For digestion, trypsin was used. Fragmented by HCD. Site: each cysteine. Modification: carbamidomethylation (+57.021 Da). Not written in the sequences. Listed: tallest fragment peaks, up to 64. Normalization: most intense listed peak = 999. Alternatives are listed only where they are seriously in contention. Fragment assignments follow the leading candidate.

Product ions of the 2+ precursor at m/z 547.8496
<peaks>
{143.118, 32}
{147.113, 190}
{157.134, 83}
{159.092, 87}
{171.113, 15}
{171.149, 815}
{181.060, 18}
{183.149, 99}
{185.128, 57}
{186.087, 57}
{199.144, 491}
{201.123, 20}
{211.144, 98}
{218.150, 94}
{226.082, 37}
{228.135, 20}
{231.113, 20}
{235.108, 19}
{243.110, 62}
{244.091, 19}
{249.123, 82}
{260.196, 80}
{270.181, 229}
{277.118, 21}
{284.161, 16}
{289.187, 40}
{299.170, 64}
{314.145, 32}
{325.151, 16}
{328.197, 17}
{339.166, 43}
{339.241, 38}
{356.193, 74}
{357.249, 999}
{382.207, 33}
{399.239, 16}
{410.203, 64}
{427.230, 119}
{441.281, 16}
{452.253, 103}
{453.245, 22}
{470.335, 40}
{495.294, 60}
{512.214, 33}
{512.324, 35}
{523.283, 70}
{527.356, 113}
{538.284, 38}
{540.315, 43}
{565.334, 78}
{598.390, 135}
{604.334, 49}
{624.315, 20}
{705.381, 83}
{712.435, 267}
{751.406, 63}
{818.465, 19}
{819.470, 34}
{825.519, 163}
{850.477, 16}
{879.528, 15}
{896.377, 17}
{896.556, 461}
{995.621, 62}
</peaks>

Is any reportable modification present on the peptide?
No modification to report.

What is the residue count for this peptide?
11 residues long.

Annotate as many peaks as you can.
y1 +K at 147.113, y2 +L at 260.196, y3 +P at 357.249, y4 +I at 470.335, y5 +G at 527.356, y6 +A at 598.390, y7 +N at 712.435, y8 +L at 825.519, y9 +A at 896.556, y10 +V at 995.621, b2 +VV at 199.144, b3 +A at 270.181, y3-H2O at 339.241, y9-NH3 at 879.528, a2 at 171.149, VA-CO internal at 143.118, AL-CO internal at 157.134, VA internal at 171.113, IP-CO internal at 183.149, AL internal at 185.128, NA internal at 186.087, IP internal at 211.144, LN internal at 228.135, NAG internal at 243.110, ALN internal at 299.170, LNAG internal at 356.193

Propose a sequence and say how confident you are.
VVALNAGIPLK [very high]
Probable co-eluting peptide: QDVWLYAAK/2 at m/z 547.29, with y2 at 218.150, b2 at 244.091, y3 at 289.187, y4 at 452.253, y5 at 565.334, y7 at 850.477